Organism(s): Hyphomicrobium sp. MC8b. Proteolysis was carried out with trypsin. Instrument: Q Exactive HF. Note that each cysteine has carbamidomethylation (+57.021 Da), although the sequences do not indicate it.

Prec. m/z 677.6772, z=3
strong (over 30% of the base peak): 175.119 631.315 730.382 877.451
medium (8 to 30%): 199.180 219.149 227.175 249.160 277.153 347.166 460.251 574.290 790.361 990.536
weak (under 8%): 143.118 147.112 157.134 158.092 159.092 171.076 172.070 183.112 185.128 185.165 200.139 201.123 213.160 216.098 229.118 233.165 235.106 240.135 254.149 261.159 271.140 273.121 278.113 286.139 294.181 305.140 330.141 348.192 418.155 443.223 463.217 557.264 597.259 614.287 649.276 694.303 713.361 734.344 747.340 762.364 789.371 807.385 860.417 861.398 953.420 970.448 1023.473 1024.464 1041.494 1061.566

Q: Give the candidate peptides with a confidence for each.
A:
1) LYNTSDLYALFVGNLGDR - firm

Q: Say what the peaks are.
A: 157.134 -> int AL-CO | 158.092 -> y1-NH3 | 172.070 -> int GN | 175.119 -> y1 | 185.128 -> int AL | 201.123 -> int DL-CO | 216.098 -> int NT | 229.118 -> int DL | 233.165 -> int LF-CO | 235.106 -> int YA | 249.160 -> a2 | 261.159 -> int LF | 271.140 -> int VGN | 273.121 -> y2-NH3 | 277.153 -> b2 | 278.113 -> int YN | 286.139 -> int LGD | 330.141 -> y3-NH3 | 347.166 -> y3 | 348.192 -> int LYA | 418.155 -> int NTSD | 443.223 -> y4-NH3 | 460.251 -> y4 | 463.217 -> int DLYA | 557.264 -> y5-NH3 | 574.290 -> y5 | 614.287 -> y6-NH3 | 631.315 -> y6 | 694.303 -> b6 | 713.361 -> y7-NH3 | 730.382 -> y7 | 789.371 -> b7-H2O | 790.361 -> b7-NH3 | 807.385 -> b7 | 860.417 -> y8-NH3 | 877.451 -> y8 | 953.420 -> b8-NH3 | 970.448 -> b8 | 990.536 -> y9 | 1023.473 -> b9-H2O | 1024.464 -> b9-NH3 | 1041.494 -> b9 | 1061.566 -> y10

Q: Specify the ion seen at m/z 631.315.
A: Identity of m/z 631.315: y6 - the last 6 residues (GNLGDR), charge 1+.

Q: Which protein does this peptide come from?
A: Lytic murein transglycosylase (SAMN04488557_0565, A0A1I7MWJ3, Hyphomicrobium facile), residues 320 to 337.

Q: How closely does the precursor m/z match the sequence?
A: Referenced to the computed m/z of 677.6776, the error is -0.6 ppm.

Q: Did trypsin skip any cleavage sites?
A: Zero.